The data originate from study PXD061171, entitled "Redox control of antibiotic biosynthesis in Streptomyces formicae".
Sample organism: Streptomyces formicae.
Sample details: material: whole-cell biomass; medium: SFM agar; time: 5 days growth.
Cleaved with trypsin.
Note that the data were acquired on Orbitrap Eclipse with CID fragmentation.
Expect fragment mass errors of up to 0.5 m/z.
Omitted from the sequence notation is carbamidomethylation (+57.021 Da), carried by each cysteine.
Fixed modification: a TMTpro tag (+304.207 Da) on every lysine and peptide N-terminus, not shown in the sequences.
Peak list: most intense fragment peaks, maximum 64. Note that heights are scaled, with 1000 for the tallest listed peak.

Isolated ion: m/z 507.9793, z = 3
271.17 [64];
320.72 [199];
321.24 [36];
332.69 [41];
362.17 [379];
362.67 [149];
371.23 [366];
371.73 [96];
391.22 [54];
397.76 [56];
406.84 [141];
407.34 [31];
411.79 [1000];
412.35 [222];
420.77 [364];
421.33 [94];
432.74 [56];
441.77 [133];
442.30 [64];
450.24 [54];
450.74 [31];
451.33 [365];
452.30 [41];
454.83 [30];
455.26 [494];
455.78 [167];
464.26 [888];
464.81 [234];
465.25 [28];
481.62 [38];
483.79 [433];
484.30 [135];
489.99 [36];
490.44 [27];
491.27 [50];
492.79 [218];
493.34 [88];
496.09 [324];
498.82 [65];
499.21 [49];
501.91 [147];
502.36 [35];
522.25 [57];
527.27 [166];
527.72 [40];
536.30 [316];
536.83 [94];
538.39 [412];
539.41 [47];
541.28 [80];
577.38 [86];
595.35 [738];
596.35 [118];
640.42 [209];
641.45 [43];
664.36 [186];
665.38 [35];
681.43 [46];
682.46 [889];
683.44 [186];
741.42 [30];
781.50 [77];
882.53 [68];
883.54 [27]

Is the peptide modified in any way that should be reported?
The answer is no.

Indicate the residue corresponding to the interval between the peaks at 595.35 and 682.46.
Observed difference: 87.11. Matching residue: serine (S). Residue mass: 87.03.

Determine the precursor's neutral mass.
1520.916 Da, which is the difference m/z − 1.00728 multiplied by 3.

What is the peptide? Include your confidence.
HVVTVSGSK
Chance of being right: 99%

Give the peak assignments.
{"b2 2+": 271.17, "b3 2+": 320.72, "b4 2+": 371.23, "y5 2+": 391.22, "b5-H2O 2+": 411.79, "b5 2+": 420.77, "y6 2+": 441.77, "b1": 442.30, "y1": 451.33, "y1 isotope": 452.30, "b6-H2O 2+": 455.26, "b6 2+": 464.26, "b7-H2O 2+": 483.79, "y7 2+": 491.27, "b7 2+": 492.79, "b8-H2O 2+": 527.27, "b8 2+": 536.30, "y2": 538.39, "y2 isotope": 539.41, "b2": 541.28, "y3-H2O": 577.38, "y3": 595.35, "y3 isotope": 596.35, "b3": 640.42, "b3 isotope": 641.45, "y4": 682.46, "y4 isotope": 683.44, "b4": 741.42, "y5": 781.50, "y6": 882.53, "y6 isotope": 883.54}

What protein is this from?
Sensory transduction protein RegX3 (KY5_3736c, A0A291QBA7), residues 142 to 150.

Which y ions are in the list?
y1, y2, y3, y4, y5, y6 and y7.